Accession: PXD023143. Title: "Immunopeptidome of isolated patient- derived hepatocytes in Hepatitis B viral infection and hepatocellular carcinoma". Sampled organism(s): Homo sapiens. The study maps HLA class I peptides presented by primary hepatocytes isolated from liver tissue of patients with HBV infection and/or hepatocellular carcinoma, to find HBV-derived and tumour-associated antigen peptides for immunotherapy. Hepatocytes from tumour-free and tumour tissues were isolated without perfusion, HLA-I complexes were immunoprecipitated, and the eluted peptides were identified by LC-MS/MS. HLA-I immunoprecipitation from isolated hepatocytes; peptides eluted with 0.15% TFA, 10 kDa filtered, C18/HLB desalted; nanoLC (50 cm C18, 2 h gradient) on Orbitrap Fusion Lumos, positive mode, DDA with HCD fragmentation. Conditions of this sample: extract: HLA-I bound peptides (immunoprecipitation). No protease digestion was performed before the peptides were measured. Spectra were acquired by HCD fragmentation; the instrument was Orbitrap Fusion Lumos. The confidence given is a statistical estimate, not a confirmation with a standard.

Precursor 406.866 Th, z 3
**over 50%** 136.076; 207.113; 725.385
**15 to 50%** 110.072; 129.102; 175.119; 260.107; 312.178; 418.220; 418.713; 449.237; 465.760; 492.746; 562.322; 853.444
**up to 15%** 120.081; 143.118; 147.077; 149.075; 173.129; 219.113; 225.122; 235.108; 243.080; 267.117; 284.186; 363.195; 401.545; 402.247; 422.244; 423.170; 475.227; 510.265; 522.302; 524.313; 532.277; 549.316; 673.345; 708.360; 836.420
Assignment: AYMQYIHHR
Conf.: almost certain
PTMs: none; Chemical formula: C55H79N17O13S; Calculated mass: 1217.5764 Da; Explained intensity: 70%; Backbone bonds with an ion: 7 of 8; Taxon: Homo sapiens; Neutral mass: 1217.576 Da
Peak identities:
* 136.076 = imm(Y)
* 725.385 = y5
* 207.113 = a2
* 449.237 = y3
* 175.119 = y1
* 562.322 = y4
* 312.178 = y2
* 260.107 = internal MQ
* 853.444 = y6
* 418.713 = y6-NH3²⁺
* 110.072 = imm(H)
* 492.746 = y7²⁺
* 423.170 = internal YMQ
* 225.122 = y3²⁺
* 836.420 = y6-NH3
* 235.108 = b2
* 363.195 = y5²⁺
* 708.360 = y5-NH3